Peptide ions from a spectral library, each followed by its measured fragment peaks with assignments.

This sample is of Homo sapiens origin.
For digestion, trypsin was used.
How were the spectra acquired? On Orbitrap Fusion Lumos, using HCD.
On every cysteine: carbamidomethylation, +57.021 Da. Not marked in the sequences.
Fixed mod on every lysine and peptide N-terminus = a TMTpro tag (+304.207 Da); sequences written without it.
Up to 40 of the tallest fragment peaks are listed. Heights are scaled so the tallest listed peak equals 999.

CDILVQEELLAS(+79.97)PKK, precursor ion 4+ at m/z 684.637
(178.398, 133),
(228.133, 96) = VQ internal,
(241.081, 82) = EE-H2O internal,
(258.107, 150) = QE internal,
(259.091, 77) = EE internal,
(333.183, 101),
(357.175, 58) = VQE internal,
(369.139, 67) = QEE-H2O internal,
(387.150, 147) = QEE internal,
(403.723, 135),
(451.319, 170) = y1,
(453.257, 123),
(490.339, 95),
(490.840, 619) = y3^2,
(525.351, 227) = y4-H3PO4^2,
(560.368, 97),
(560.869, 552) = y5-H3PO4^2,
(574.340, 97) = y4^2,
(580.271, 348) = b2,
(581.807, 134),
(609.857, 175) = y5^2,
(617.411, 258) = y6-H3PO4^2,
(666.400, 125) = y6^2,
(673.953, 155) = y7-H3PO4^2,
(692.352, 54),
(693.355, 697) = b3,
(706.372, 69),
(722.941, 79) = y7^2,
(738.474, 142) = y8-H3PO4^2,
(778.450, 69) = y8-H2O^2,
(802.995, 143) = y9-H3PO4^2,
(805.436, 56),
(806.438, 999) = b4,
(858.512, 112),
(867.025, 92) = y10-H3PO4^2,
(905.506, 640) = b5,
(907.499, 69) = y10-NH3^2,
(916.557, 55) = y11-H3PO4^2,
(1033.565, 116) = b6,
(1291.650, 72) = b8
P(correct): 99%

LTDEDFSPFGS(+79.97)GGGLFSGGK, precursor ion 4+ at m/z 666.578
(120.080, 999) = imm(F),
(145.060, 74) = SG internal,
(149.498, 70),
(159.091, 75),
(178.400, 118),
(207.112, 62) = FS-CO internal,
(217.097, 71) = FS-H2O internal,
(226.163, 72) = y1^2,
(230.170, 65),
(235.107, 111) = FS internal,
(254.674, 76) = y2^2,
(283.184, 64) = y3^2,
(411.198, 67),
(418.298, 172) = b1,
(451.319, 415) = y1,
(485.213, 78),
(508.341, 424) = y2,
(519.345, 102) = b2,
(542.235, 149),
(550.387, 69),
(556.775, 90),
(565.362, 624) = y3,
(627.324, 86),
(634.373, 165) = b3,
(652.394, 514) = y4,
(655.319, 177),
(679.430, 61),
(727.390, 132) = y13-H3PO4^2,
(763.415, 149) = b4,
(776.880, 68),
(799.463, 130) = y5,
(802.386, 91),
(815.494, 71),
(818.383, 80),
(827.388, 68),
(878.440, 954) = b5,
(1025.509, 234) = b6,
(1084.546, 61) = a7,
(1094.530, 203) = b7-H2O,
(1112.540, 462) = b7
P(correct): 98%